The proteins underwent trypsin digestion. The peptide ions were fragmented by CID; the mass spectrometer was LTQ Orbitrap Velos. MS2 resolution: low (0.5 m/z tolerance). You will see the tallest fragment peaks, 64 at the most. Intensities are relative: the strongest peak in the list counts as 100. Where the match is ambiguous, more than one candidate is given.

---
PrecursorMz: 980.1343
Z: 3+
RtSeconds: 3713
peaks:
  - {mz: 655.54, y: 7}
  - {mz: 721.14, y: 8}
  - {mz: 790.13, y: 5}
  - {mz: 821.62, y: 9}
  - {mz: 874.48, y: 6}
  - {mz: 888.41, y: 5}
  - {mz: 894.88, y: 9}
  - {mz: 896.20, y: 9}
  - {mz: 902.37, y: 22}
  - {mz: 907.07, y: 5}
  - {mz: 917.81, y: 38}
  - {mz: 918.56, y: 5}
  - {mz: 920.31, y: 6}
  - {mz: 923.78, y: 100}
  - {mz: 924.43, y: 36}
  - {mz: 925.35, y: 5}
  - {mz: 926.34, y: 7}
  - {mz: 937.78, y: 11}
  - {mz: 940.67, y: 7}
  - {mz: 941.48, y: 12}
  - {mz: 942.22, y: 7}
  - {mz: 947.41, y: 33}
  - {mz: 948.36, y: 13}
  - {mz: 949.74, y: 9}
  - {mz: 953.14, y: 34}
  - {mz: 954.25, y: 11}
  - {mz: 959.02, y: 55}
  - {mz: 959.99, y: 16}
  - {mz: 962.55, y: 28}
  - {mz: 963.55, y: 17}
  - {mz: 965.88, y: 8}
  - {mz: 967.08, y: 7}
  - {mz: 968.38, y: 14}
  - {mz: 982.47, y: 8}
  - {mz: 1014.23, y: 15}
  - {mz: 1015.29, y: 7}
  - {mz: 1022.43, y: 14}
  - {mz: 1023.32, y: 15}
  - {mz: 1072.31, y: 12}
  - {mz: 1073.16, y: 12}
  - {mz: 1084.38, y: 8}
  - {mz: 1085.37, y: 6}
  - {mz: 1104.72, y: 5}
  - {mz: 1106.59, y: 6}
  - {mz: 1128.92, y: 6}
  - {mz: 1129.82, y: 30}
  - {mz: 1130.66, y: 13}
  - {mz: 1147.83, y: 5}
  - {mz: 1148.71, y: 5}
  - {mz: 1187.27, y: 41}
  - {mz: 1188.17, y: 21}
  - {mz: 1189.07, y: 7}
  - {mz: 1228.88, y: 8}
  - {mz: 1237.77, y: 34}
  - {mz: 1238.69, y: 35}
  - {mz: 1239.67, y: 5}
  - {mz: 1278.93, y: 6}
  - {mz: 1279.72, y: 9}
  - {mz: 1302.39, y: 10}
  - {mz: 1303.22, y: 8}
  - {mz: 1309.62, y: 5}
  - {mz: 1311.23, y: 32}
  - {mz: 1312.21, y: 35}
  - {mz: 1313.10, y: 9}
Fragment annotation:
- y8, 888.41
- y10, 1084.38
- y12, 1309.62
- y12++, 655.54
- y13++, 721.14
- y16++, 894.88
- y18++, 1022.43
- y19++, 1072.31
- y20++, 1129.82
- y21++, 1187.27
- y22++, 1237.77
- y23++, 1311.23
- y24+++, 923.78
- y25+++, 947.41
- b9, 1023.32
- y10 isotope, 1085.37
Candidate: VAM(ox)M(ox)TDDVQQFAEMPKPVVIVDEEGK
Estimated probability: 99%
Mass error: +0.0 ppm
Bond coverage: 14 of 25
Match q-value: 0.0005
Measured neutral mass: 2937.381 Da